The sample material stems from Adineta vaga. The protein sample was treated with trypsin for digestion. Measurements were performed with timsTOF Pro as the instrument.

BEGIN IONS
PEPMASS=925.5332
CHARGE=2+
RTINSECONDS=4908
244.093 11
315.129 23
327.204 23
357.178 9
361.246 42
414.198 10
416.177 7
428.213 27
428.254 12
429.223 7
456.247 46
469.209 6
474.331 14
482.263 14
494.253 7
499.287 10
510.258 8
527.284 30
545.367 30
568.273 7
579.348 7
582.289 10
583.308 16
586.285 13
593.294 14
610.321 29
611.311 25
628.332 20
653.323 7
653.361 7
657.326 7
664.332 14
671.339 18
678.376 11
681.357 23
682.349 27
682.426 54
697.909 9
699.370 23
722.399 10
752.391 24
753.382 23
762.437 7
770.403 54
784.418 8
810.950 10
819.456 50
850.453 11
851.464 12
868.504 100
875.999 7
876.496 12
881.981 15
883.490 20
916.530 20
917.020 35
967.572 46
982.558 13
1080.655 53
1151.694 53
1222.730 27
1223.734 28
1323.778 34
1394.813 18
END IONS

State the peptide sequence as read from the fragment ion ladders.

With m/z 925.5332 and charge 2+, the precursor has a neutral mass of 1849.052 Da.

y series | from C-terminus | start H2O + H+ (19.018):
y ion 361.246: +342.228 = a stretch of undetermined residues
y ion 474.331: +113.085 = L/I
y ion 545.367: +71.036 = A
y ion 682.426: +137.059 = H
y ion 868.504: +186.078 = W
y ion 967.572: +99.068 = V
y ion 1080.655: +113.083 = L/I
y ion 1151.694: +71.039 = A
y ion 1222.730: +71.036 = A
y ion 1323.778: +101.048 = T
y ion 1394.813: +71.035 = A
From the end of the y ladder to the whole peptide (MH+): 455.25 = a stretch of undetermined residues

b ions, from the N-terminus, starting at a proton (1.007):
b ion 327.204: +326.197 = a stretch of undetermined residues
b ion 456.247: +129.043 = E
b ion 527.284: +71.037 = A
b ion 628.332: +101.048 = T
b ion 699.370: +71.038 = A
b ion 770.403: +71.033 = A
b ion 883.490: +113.087 = L/I
b ion 982.558: +99.068 = V

Partial sequence: [326.197]EATAALVWHAL[342.228]. L is written for L/I.

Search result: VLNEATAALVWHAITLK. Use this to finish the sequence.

- VLN: calculated 326.195, observed 326.197
- TLK: calculated 342.227, observed 342.228
The peptide's calculated mass is 1849.046 Da.

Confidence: near certain, 99%
Peak labels: 244.093 -> NE internal, 315.129 -> NEA internal, 327.204 -> b3, 357.178 -> LNE internal, 361.246 -> y3, 416.177 -> NEAT internal, 428.213 -> LNEA internal, 428.254 -> a4, 456.247 -> b4, 474.331 -> y4, 494.253 -> VWHA internal, 499.287 -> a5, 510.258 -> b5-NH3, 527.284 -> b5, 545.367 -> y5, 610.321 -> b6-H2O, 611.311 -> b6-NH3, 628.332 -> b6, 653.361 -> b12 2+, 681.357 -> b7-H2O, 682.349 -> b7-NH3, 682.426 -> y6, 697.909 -> y13 2+, 699.370 -> b7, 752.391 -> b8-H2O, 753.382 -> b8-NH3, 762.437 -> y14 2+, 770.403 -> b8, 810.950 -> y15-NH3 2+, 819.456 -> y15 2+, 868.504 -> y7, 875.999 -> y16 2+, 876.496 -> y16 2+ isotope, 883.490 -> b9, 916.530 -> parent-H2O 2+, 917.020 -> parent-NH3 2+, 967.572 -> y8, 982.558 -> b10, 1080.655 -> y9, 1151.694 -> y10, 1222.730 -> y11, 1223.734 -> y11 isotope, 1323.778 -> y12, 1394.813 -> y13